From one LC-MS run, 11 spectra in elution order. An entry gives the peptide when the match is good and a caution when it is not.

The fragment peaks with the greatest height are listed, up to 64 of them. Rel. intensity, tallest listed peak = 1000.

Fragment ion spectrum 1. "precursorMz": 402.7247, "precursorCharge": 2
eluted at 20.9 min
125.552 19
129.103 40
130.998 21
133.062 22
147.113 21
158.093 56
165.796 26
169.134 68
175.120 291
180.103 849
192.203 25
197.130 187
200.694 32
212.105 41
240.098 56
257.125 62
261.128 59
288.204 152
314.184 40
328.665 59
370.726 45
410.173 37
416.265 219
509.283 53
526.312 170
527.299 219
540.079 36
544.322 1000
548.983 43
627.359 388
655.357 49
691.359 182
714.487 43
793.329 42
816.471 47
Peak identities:
ion	m/z
y4	544.322
y5-CH4SO	627.359
y1	175.120
y4-NH3	527.299
y3	416.265
b2-CH4SO	197.130
y5	691.359
y4-H2O	526.312
y2	288.204
int QQ	257.125
b2	261.128
y1-NH3	158.093
parent-CH4SO++	370.726
Best hit: LM(ox)QQLR - almost certain
Calculated mass: 803.4324 Da

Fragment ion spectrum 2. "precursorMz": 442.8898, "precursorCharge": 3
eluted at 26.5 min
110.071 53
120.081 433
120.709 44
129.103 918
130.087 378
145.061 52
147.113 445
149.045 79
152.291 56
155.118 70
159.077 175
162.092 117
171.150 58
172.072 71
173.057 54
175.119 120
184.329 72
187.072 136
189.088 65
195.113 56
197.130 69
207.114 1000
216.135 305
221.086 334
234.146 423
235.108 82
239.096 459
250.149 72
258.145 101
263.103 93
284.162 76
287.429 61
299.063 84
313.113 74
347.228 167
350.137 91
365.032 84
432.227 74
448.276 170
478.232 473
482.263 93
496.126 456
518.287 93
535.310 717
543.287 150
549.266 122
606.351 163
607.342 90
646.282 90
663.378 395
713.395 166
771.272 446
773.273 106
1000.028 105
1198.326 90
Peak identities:
ion	m/z
y1-H2O	129.103
y5	535.310
b4	478.232
y1	147.113
imm. F	120.081
y2	234.146
y7	663.378
y1-NH3	130.087
b2	216.135
y4	448.276
y3	347.228
y6	606.351
b5	549.266
y5-NH3	518.287
int SFD	350.137
b6-H2O	646.282
Best hit: KSFDAN(deam)GASTLSK - almost certain
Calculated mass: 1325.6463 Da

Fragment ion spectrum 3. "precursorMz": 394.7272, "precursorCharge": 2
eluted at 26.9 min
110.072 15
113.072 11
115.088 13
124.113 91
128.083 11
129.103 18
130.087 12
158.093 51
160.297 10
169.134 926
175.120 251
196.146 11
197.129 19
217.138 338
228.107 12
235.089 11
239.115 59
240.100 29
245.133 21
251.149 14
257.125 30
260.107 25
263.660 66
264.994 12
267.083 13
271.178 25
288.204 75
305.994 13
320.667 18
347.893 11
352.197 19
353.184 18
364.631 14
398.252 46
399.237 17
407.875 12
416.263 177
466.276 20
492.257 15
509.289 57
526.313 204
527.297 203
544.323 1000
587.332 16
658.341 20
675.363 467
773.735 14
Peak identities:
ion	m/z
y4	544.323
y5	675.363
a2	217.138
y1	175.120
y4-H2O	526.313
y4-NH3	527.297
y3	416.263
y2	288.204
y1-NH3	158.093
y3-H2O	398.252
int QQ	257.125
y2-NH3	271.178
int MQ	260.107
b2	245.133
y5-NH3	658.341
y3-NH3	399.237
Best hit: LMQQLR - almost certain
Calculated mass: 787.4374 Da

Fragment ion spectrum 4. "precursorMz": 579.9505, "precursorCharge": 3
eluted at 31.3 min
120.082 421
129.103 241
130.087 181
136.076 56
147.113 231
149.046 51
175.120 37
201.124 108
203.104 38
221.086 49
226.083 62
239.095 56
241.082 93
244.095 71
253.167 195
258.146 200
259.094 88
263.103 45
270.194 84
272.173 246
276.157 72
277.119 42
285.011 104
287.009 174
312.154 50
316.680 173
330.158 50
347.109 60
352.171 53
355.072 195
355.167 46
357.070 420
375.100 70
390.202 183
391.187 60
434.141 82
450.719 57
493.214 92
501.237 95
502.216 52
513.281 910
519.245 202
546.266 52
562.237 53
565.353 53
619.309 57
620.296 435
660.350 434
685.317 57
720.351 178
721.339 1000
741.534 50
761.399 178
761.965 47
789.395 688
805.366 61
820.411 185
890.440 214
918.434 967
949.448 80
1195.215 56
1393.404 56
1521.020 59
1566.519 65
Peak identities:
ion	m/z
y6	721.339
b7	918.434
b4	513.281
b6	789.395
y5	620.296
b5	660.350
imm. F	120.082
y1-H2O	129.103
y1	147.113
a7	890.440
y4	519.245
y2-H2O	258.146
b2-NH3	253.167
y7	820.411
y3	390.202
y1-NH3	130.087
a6	761.399
int VT	201.124
y4-H2O	501.237
int EE-H2O	241.082
int EE	259.094
b2	270.194
y8	949.448
y2	276.157
int QD	244.095
b7-H2O++	450.719
y6-H2O++	352.171
y4-NH3	502.216
int DF	263.103
int FE	277.119
int TT	203.104
Best hit: LRQDFEEVTTQ(deam)NEK - about even / LRQDFEEVTTQN(deam)EK - about even

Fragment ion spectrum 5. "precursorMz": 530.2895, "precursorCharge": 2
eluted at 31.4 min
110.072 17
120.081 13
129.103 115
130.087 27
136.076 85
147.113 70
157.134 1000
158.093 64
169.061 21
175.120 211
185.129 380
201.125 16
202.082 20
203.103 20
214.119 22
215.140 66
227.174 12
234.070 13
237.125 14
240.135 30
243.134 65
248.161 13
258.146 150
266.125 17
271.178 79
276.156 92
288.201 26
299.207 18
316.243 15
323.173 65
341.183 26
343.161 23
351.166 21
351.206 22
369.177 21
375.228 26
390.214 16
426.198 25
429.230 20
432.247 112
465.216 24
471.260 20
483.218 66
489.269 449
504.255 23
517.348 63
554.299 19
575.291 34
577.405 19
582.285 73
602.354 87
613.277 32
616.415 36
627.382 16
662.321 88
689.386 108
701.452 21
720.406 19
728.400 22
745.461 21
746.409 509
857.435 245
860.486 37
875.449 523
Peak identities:
ion	m/z
a2	157.134
y9	875.449
y8	746.409
y5	489.269
b2	185.129
y9-H2O	857.435
y2-H2O	258.146
y1-H2O	129.103
y4	432.247
y7	689.386
y2	276.156
y6	602.354
y1	147.113
int LQ(deam)-CO	215.140
int LQ(deam)	243.134
y1-NH3	130.087
y3	375.228
int GGVE	343.161
int GGV	214.119
y8-H2O	728.400
y5-H2O	471.260
int SL	201.125
Best hit: ALQ(deam)GSLGGVEK - almost certain
Calculated mass: 1058.5608 Da

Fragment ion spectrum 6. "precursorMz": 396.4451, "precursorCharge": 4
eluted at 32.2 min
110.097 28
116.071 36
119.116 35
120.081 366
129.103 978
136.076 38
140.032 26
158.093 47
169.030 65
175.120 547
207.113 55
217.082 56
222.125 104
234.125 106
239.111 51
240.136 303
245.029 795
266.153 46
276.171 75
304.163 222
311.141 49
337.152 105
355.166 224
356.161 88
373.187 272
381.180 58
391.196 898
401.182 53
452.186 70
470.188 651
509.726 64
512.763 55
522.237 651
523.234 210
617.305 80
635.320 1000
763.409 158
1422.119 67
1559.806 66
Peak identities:
ion	m/z
y5	635.320
y3	391.196
b4-H2O	470.188
y4	522.237
y1	175.120
imm. F	120.081
b2-H2O	240.136
y3-H2O	373.187
b3-H2O	355.166
y2	304.163
y6	763.409
y5-H2O	617.305
int FK	276.171
int SE	217.082
y8++	512.763
y1-NH3	158.093
Best hit: EKDDANFKLMSER - almost certain
Calculated mass: 1581.7457 Da

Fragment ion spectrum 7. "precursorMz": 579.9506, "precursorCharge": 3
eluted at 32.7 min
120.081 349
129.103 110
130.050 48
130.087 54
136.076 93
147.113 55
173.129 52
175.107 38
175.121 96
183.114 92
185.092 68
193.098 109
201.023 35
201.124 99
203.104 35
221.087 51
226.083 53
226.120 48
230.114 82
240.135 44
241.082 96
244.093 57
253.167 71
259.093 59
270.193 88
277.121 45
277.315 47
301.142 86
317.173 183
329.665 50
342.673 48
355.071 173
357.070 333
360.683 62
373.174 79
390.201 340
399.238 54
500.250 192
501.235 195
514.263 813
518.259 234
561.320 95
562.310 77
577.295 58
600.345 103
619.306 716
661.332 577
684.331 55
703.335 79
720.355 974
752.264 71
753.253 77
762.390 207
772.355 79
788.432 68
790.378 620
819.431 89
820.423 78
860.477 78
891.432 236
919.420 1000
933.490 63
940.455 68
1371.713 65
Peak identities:
ion	m/z
b7	919.420
y6	720.355
b4	514.263
y5	619.306
b6	790.378
b5	661.332
imm. F	120.081
y3	390.201
y4	518.259
y4-NH3	501.235
y4-H2O	500.250
y1-H2O	129.103
int VT	201.124
int EE-H2O	241.082
int VT-H2O	183.114
y7	819.431
b2	270.193
int TQ	230.114
b6-H2O	772.355
y3-NH3	373.174
y6-NH3	703.335
b2-NH3	253.167
int TT-H2O	185.092
y6++	360.683
int EE	259.093
int NE	244.093
y1	147.113
y1-NH3	130.087
b3	399.238
int NE-H2O	226.083
int VT-CO	173.129
int FE	277.121
int TT-CO	175.107
int TT	203.104
Best hit: LRQ(deam)DFEEVTTQNEK - almost certain
Calculated mass: 1736.8217 Da

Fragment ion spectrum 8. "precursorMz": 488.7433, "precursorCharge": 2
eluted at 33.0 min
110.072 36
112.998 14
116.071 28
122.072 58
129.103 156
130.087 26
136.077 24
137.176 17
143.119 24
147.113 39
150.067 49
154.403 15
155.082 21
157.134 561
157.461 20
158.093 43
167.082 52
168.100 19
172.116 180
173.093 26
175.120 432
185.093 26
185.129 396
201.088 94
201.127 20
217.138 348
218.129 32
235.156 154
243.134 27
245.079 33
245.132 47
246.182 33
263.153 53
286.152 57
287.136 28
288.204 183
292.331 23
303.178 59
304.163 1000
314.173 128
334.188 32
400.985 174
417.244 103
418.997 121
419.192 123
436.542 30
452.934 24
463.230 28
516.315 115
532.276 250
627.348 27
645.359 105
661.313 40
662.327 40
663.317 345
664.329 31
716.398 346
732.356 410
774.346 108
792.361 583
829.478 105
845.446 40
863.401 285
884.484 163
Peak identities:
ion	m/z
y2	304.163
y6	792.361
a2	157.134
y1	175.120
b2	185.129
int ML-CO	217.138
y5	663.317
y7	863.401
y4	532.276
b3	314.173
y3	419.192
y6-H2O	774.346
int AE	201.088
y2-H2O	286.152
int ML	245.132
y1-NH3	158.093
int DQ(deam)	245.079
y2-NH3	287.136
int AE-CO	173.093
Best hit: LAEMLDQ(deam)R - almost certain
Calculated mass: 975.4695 Da

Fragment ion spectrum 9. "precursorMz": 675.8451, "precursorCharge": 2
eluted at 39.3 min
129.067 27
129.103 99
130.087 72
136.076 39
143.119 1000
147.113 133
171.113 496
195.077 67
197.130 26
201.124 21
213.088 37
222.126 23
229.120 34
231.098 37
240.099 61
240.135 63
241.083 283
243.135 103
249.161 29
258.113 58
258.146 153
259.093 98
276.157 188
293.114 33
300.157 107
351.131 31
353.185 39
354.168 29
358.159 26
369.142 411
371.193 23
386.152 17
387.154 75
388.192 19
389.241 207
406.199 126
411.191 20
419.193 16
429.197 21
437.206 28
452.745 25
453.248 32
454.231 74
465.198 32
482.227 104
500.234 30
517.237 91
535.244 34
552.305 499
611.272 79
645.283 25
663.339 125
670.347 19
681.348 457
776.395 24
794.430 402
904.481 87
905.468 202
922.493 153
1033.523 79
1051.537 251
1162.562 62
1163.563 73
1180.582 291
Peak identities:
ion	m/z
a2	143.119
y4	552.305
b2	171.113
y5	681.348
int EEQ-H2O	369.142
y6	794.430
y9	1180.582
int EE-H2O	241.083
y8	1051.537
y3	389.241
y7-NH3	905.468
y2	276.157
y2-H2O	258.146
y7	922.493
y1	147.113
int IEY	406.199
y5-H2O	663.339
b3	300.157
int IE	243.135
y1-H2O	129.103
int EE	259.093
y7-H2O	904.481
y8-H2O	1033.523
int EEQ	387.154
y9-NH3	1163.563
y1-NH3	130.087
y9-H2O	1162.562
int EQI-H2O	353.185
imm. Y	136.076
int EE-CO	231.098
int EYLQ(deam)	535.244
int VE	229.120
int EY	293.114
int EEQI	500.234
y7-H2O++	452.745
int EQI	371.193
int VE-CO	201.124
b4	429.197
b4-H2O	411.191
b6	670.347
Best hit: AVEEQIEYLQ(deam)K - almost certain
Calculated mass: 1349.6715 Da

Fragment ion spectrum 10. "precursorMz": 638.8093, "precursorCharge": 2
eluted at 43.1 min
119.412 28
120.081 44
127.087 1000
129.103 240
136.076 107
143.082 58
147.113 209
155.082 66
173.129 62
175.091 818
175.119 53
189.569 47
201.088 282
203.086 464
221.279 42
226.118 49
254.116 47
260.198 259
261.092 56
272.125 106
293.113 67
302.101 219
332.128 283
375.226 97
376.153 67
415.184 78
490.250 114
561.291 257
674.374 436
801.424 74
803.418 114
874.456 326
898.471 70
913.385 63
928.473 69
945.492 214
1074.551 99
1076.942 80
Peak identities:
ion	m/z
a2	175.091
b2	203.086
y6	674.374
y8	874.456
b3	332.128
int EA	201.088
y2	260.198
y5	561.291
y1-H2O	129.103
int ADD	302.101
y9	945.492
y1	147.113
y7	803.418
y4	490.250
int EAA	272.125
y3	375.226
int LADD	415.184
y9-NH3	928.473
int AA	143.082
int ME	261.092
int EAA-H2O	254.116
Best hit: AMEAAQ(deam)LADDLK - almost certain
Calculated mass: 1275.6017 Da

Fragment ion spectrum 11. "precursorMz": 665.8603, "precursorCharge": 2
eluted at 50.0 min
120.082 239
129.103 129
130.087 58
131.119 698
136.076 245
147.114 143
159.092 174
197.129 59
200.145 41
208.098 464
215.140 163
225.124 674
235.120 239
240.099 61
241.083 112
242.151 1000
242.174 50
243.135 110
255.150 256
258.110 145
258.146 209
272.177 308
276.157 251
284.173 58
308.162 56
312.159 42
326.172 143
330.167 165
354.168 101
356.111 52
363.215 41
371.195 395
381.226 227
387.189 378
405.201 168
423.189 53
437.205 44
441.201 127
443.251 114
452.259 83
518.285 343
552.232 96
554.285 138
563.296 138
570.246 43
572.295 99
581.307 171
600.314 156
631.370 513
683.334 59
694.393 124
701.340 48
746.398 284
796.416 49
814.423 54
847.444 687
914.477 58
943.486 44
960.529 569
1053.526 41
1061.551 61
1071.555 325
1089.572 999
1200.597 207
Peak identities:
ion	m/z
b2	242.151
y9	1089.572
y7	847.444
b2-NH3	225.124
y8	960.529
y5	631.370
b3	371.195
y3-H2O	387.189
y4	518.285
y9-H2O	1071.555
y6	746.398
y2	276.157
y2-H2O	258.146
y10-NH3	1200.597
y3	405.201
int LTD	330.167
int LT	215.140
y10-H2O++	600.314
int QE	258.110
y1	147.114
y1-H2O	129.103
int LTDL	443.251
int EL	243.135
b3-NH3	354.168
int QE-H2O	240.099
int LT-H2O	197.129
b6-NH3	683.334
y1-NH3	130.087
b7-NH3	796.416
int LTD-H2O	312.159
Best hit: LQELTDLLQ(deam)EK - almost certain
Calculated mass: 1329.7028 Da

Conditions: Taxon: Homo sapiens. Proteins were subjected to digestion with trypsin. Fragmentation by HCD.